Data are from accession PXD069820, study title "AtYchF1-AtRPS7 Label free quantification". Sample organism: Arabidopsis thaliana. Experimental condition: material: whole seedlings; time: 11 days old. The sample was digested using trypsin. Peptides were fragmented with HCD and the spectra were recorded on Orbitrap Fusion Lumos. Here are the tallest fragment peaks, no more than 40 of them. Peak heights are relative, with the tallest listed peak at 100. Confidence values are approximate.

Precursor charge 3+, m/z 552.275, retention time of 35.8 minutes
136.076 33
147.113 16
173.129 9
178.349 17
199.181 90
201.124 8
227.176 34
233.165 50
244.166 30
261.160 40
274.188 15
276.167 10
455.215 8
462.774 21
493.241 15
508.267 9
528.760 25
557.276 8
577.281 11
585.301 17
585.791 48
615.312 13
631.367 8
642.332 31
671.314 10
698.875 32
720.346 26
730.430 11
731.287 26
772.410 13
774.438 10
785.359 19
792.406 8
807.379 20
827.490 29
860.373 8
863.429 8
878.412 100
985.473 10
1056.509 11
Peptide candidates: {"DKEAGDDPPVEEILK": "likely"}
What each peak is: 147.113: y1; 462.774: y8^2; 631.367: y5; 730.430: y6; 731.287: b7; 827.490: y7